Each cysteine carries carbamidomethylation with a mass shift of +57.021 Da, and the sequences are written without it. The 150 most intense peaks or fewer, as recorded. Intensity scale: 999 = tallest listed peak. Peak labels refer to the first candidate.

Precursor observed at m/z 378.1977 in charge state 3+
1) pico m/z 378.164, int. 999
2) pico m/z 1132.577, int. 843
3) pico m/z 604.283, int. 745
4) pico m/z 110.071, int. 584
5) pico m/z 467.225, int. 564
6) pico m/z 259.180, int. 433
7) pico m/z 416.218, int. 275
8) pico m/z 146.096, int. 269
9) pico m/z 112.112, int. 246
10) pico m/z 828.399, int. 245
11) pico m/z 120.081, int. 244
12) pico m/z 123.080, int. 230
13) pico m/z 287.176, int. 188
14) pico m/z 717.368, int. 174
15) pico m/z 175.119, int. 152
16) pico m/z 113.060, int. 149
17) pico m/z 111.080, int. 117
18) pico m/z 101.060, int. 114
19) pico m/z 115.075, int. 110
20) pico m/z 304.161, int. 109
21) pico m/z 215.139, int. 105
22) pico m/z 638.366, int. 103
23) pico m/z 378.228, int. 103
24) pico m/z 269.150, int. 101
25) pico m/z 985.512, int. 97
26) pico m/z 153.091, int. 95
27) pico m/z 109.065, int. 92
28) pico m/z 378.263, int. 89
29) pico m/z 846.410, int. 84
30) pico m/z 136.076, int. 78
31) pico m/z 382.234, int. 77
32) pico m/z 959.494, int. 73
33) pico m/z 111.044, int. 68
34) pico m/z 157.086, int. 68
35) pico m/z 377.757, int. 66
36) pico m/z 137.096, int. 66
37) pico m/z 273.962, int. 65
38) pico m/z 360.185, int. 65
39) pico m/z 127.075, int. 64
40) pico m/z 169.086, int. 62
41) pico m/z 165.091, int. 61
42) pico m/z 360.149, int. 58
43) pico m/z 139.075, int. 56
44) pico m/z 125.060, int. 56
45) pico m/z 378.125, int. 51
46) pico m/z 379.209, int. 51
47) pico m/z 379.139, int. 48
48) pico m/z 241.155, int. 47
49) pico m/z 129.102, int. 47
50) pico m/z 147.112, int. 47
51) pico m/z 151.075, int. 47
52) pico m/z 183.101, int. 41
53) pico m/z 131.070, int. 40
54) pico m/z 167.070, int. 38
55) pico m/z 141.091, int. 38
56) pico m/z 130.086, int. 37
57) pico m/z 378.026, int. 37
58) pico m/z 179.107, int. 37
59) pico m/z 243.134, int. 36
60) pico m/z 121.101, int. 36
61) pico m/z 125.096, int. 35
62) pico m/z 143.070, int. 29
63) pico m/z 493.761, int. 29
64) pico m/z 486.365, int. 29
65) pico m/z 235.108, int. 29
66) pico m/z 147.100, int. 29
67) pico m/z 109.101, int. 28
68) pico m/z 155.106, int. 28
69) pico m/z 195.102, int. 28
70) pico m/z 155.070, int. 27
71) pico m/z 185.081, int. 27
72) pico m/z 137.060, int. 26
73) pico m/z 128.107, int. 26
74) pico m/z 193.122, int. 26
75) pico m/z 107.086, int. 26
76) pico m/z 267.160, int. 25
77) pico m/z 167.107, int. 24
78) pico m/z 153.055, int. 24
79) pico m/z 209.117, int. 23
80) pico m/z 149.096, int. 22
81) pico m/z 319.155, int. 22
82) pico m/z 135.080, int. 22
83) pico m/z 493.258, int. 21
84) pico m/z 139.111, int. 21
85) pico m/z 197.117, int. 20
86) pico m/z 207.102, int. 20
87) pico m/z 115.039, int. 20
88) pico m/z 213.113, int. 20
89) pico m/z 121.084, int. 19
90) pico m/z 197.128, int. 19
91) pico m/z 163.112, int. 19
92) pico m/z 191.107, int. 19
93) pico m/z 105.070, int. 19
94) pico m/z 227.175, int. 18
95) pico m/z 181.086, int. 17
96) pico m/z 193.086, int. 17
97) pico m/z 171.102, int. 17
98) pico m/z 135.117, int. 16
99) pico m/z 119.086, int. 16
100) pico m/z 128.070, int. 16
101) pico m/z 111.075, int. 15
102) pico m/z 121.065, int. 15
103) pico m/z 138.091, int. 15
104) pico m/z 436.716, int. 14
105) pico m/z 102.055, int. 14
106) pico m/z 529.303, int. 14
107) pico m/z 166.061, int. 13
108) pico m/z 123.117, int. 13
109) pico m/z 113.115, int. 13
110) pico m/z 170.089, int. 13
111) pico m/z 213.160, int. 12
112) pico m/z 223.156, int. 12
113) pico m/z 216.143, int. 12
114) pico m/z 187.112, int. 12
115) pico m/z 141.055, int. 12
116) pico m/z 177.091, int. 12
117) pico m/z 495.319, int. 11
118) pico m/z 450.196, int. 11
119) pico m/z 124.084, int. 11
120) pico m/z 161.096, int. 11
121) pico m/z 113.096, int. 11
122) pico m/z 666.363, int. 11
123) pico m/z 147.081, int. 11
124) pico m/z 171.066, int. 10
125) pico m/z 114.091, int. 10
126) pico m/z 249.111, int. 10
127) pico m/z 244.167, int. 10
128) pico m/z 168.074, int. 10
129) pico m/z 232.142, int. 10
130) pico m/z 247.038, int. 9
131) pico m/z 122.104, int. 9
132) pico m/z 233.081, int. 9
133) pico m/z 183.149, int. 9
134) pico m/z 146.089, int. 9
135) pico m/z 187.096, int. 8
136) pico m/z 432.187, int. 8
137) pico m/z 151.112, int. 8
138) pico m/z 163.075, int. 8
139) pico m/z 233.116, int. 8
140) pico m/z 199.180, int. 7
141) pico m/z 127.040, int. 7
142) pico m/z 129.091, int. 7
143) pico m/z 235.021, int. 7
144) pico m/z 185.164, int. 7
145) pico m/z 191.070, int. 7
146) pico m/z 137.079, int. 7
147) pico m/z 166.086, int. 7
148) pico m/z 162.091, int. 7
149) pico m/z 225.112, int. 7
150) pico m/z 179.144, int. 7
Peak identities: 175.12 is y1 +R; 304.16 is y2 +E; 467.23 is y3 +Y; 604.28 is y4 +H; 717.37 is y5 +I; 846.41 is y6 +E; 959.49 is y7 +L; 287.18 is b2 +[+26.0157]-FL; 416.22 is b3 +E; 529.30 is b4 +I; 666.36 is b5 +H; 450.20 is y3-NH3; 225.11 is y3-H2O^2; 828.40 is y6-H2O; 146.10 is a1; 259.18 is a2; 638.37 is a5; 1132.58 is precursor; 215.14 is int LE-CO; 243.13 is int LE; 102.06 is imm. E; 110.07 is imm. H; 120.08 is imm. F; 136.08 is imm. Y; 111.08 is imm. H isotope; 121.08 is imm. F isotope; 137.08 is imm. Y isotope; 147.10 is a1 isotope; 216.14 is int LE-CO isotope
Best hit: [+26.0157]-FLEIHYER
Probability: 0.65
Observed mass: 1131.571 Da

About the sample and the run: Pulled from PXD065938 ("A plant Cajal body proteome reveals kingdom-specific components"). Organism(s): Nicotiana benthamiana. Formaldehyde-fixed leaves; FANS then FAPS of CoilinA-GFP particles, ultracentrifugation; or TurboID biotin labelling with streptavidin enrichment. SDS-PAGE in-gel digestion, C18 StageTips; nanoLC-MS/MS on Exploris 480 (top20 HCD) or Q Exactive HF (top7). Sample conditions: material: leaf nuclear fractions and isolated Cajal bodies; extract: fluorescence-activated sorted nuclei and particles, crosslink reversed; method: label-free, Orbitrap Exploris 480, top20 HCD; pooled peak list. Cleavage enzyme: trypsin. Note that fragments of known charge are reported as if singly charged.